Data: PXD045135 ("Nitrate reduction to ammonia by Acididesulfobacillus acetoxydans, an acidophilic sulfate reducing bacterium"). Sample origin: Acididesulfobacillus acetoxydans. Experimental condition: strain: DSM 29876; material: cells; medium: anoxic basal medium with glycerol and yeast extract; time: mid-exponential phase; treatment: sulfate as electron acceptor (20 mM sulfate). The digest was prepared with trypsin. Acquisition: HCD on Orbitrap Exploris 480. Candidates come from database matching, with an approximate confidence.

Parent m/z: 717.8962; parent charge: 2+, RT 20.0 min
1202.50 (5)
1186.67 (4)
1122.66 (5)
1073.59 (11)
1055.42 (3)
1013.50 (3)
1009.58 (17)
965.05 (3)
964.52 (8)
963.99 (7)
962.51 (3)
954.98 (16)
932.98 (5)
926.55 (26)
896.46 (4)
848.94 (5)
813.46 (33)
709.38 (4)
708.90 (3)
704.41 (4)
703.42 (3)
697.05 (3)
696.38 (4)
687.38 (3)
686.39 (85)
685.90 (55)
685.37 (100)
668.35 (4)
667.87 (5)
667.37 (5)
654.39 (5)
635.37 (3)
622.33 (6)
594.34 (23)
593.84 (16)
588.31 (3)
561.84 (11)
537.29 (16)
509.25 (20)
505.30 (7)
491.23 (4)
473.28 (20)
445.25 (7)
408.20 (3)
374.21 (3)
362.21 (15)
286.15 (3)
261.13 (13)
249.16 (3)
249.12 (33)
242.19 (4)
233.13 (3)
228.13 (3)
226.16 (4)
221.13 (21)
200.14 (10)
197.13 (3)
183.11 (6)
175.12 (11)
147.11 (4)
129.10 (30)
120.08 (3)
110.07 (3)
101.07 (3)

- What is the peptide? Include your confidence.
  TFIM(+15.99)LKPDAVQR
Certainty: 0.99
Alternatives: none

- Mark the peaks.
  imm(Q) (101.07), imm(F) (120.08), y1 (175.12), int(VQ-CO) (200.14), a2 (221.13), int(KP) (226.16), int(VQ) (228.13), int(IM(+15.99)-CO) (233.13), int(LK) (242.19), b2 (249.12), int(IM(+15.99)) (261.13), y2-NH3 (286.15), b3 (362.21), int(IM(+15.99)L) (374.21), int(FIM(+15.99)) (408.20), b4-CH4SO (445.25), y4 (473.28), b4-H2O (491.23), y9-CH4SO++ (505.30), b4 (509.25), y9++ (537.29), y10-CH4SO++ (561.84), y5 (588.31), y10++ (593.84), y10++ 13C (594.34), b5 (622.33), y11-CH4SO++ (635.37), y11++ (667.37), y11++ 13C (667.87), y6 (685.37), precursor-CH4SO++ (685.90), precursor-H2O++ (708.90), precursor-NH3++ (709.38), y7 (813.46), y8 (926.55), b8 (962.51), y9-CH4SO (1009.58), y9 (1073.59), y10-CH4SO (1122.66), y10 (1186.67)

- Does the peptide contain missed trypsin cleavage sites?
  The peptide contains none.

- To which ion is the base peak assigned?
  mz=685.37; ion=y6; description=the last 6 residues (PDAVQR), charge 1+

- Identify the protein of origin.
  Nucleoside diphosphate kinase (ndk, A0A8S0X3A2), residues 4 to 15.